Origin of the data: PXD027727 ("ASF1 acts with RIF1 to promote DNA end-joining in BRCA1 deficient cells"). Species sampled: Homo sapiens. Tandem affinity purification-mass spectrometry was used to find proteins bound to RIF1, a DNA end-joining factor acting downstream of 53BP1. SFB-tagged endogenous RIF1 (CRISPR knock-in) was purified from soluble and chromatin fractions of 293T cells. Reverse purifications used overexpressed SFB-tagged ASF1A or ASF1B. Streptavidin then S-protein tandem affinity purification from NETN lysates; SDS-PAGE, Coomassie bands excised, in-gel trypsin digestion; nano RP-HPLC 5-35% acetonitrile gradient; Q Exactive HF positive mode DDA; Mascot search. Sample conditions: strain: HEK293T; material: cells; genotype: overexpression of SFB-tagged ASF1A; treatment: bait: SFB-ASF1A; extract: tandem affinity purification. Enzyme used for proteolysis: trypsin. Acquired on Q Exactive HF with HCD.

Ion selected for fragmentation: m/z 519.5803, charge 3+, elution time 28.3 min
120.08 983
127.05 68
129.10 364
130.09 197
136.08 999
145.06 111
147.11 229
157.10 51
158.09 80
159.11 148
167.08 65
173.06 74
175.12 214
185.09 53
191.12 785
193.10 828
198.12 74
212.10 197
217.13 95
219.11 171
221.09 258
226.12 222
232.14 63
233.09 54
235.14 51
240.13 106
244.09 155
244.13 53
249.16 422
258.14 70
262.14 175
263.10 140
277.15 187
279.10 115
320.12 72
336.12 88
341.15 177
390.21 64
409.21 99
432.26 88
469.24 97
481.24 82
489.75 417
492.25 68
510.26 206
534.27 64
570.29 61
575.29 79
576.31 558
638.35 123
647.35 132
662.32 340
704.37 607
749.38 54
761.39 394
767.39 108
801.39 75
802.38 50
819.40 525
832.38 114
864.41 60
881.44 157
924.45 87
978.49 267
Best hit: GSVGYDPNEKTFDK 99%
PTMs: none
Molecular formula: C68H101N17O25
Calculated monoisotopic mass: 1555.7155 Da
Mass error: +2.3 ppm
Bond coverage: 10 of 13
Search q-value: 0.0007
Organism: Homo sapiens
Measured neutral mass: 1555.719 Da
Interpreted peaks: [(147.11, "y1"), (262.14, "y2"), (409.21, "y3"), (510.26, "y4"), (638.35, "y5"), (767.39, "y6"), (881.44, "y7"), (978.49, "y8"), (489.75, "y8(2+)"), (145.06, "b2"), (244.13, "b3"), (129.10, "y1-H2O"), (130.09, "y1-NH3"), (492.25, "y4-H2O"), (749.38, "y6-H2O"), (864.41, "y7-NH3"), (481.24, "y8-NH3(2+)"), (127.05, "b2-H2O"), (226.12, "b3-H2O"), (336.12, "internal GYD"), (341.15, "internal PNE"), (469.24, "internal PNEK"), (570.29, "internal PNEKT"), (120.08, "F immonium"), (136.08, "Y immonium")]